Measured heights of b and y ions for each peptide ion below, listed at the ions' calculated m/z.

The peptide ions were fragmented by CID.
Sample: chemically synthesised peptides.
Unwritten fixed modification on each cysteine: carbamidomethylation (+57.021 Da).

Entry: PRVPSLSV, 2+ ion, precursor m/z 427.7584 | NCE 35
205.118 53 y2
254.161 7 b2
318.202 3 y3
325.703 6 b6 2+
353.230 15 b3
369.219 100 b7 2+
405.234 3 y4
450.282 2 b4
502.287 11 y5
537.314 9 b5
601.356 6 y6
650.398 90 b6
737.430 40 b7

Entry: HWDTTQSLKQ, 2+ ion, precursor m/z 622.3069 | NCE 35
275.171 15 y2
324.146 38 b2
388.255 4 y3
428.683 5 b7 2+
439.172 13 b3
475.287 10 y4
540.220 7 b4
549.272 3 b9 2+
553.777 7 y9 2+
603.346 3 y5
641.268 4 b5
704.394 6 y6
769.326 16 b6
805.441 21 y7
856.358 19 b7
920.468 72 y8
969.442 100 b8
1097.537 35 b9
1106.548 41 y9

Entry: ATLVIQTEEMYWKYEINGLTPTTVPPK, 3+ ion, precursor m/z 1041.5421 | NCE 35
341.218 51 y3
385.245 3 b4
420.745 1 y8 2+
440.287 2 y4
498.329 4 b5
505.798 2 y10 2+
541.334 2 y5
619.361 4 y12 2+
626.387 4 b6
642.382 1 y6
683.882 3 y13 2+
727.435 3 b7
739.435 38 y7
765.414 2 y14 2+
797.403 7 b13 2+
829.462 7 y15 2+
840.483 56 y8
856.477 6 b8
878.934 12 b14 2+
922.501 10 y16 2+
943.456 31 b15 2+
953.567 11 y9
985.520 8 b9
999.998 21 b16 2+
1004.033 10 y17 2+
1010.588 31 y10
1057.019 6 b17 2+
1069.553 4 y18 2+
1085.530 22 b18 2+
1116.561 10 b10
1124.631 30 y11
1134.074 15 y19 2+
1142.072 16 b19 2+
1192.596 38 b20 2+
1198.596 6 y20 2+
1237.715 12 y12
1241.122 6 b21 2+
1249.120 8 y21 2+
1279.624 10 b11
1291.646 6 b22 2+
1313.149 6 y22 2+
1342.170 3 b23 2+
1366.758 3 y13
1369.691 22 y23 2+
1391.704 100 b24 2+
1440.230 2 b25 2+
1465.703 13 b12
1475.767 3 y25 2+
1488.757 3 b26 2+
1526.291 2 y26 2+
1529.821 3 y14
1593.798 7 b13
1756.861 2 b14
1885.904 6 b15
1998.988 2 b16

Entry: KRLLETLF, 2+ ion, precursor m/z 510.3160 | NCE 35
166.086 11 y1
279.170 12 y2
285.203 6 b2
320.711 6 b5 2+
371.235 8 b6 2+
380.218 2 y3
398.287 6 b3
427.777 100 b7 2+
446.269 2 y7 2+
622.345 3 y5
640.414 51 b5
741.462 15 b6
854.546 25 b7
891.530 3 y7

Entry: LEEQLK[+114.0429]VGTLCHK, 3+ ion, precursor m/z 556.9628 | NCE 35
243.134 24 b2
284.172 2 y2
329.671 2 y5 2+
358.181 4 y6 2+
372.177 4 b3
407.716 7 y7 2+
428.232 2 b6 2+
444.202 6 y3
477.766 2 b7 2+
500.235 16 b4
506.277 2 b8 2+
528.785 15 y8 2+
585.327 14 y9 2+
613.319 12 b5
649.356 13 y10 2+
658.334 9 y5
693.358 1 b11 2+
713.877 100 y11 2+
715.356 24 y6
761.888 4 b12 2+
778.398 27 y12 2+
814.424 9 y7
855.457 4 b6
954.525 2 b7

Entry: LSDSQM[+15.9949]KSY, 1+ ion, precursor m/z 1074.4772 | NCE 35
397.208 7 y3
403.182 3 b4
531.241 9 b5
544.244 9 y4
672.302 4 y5
678.276 34 b6
759.334 61 y6
806.371 75 b7
874.361 16 y7
893.403 100 b8
961.393 4 y8

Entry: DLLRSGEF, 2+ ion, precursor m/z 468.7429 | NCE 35
166.086 35 y1
229.118 34 b2
295.129 4 y2
321.682 3 b6 2+
342.202 10 b3
352.150 2 y3
354.687 3 y6 2+
386.203 17 b7 2+
411.229 7 y7 2+
439.182 25 y4
498.303 36 b4
585.336 5 b5
595.283 36 y5
642.357 9 b6
708.367 87 y6
771.400 100 b7

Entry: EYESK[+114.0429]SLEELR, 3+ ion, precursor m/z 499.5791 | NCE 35
175.119 4 y1
273.648 5 y4 2+
288.203 7 y2
330.190 11 y5 2+
373.706 13 y6 2+
417.246 24 y3
419.682 1 b6 2+
476.225 3 b7 2+
538.291 11 y8 2+
546.288 100 y4
602.812 8 y9 2+
659.372 10 y5
746.404 6 y6

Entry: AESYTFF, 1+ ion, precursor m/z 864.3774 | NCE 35
288.119 2 b3
313.155 2 y2
414.202 6 y3
451.182 5 b4
552.230 42 b5
577.266 6 y4
664.298 15 y5
699.298 100 b6
793.340 1 y6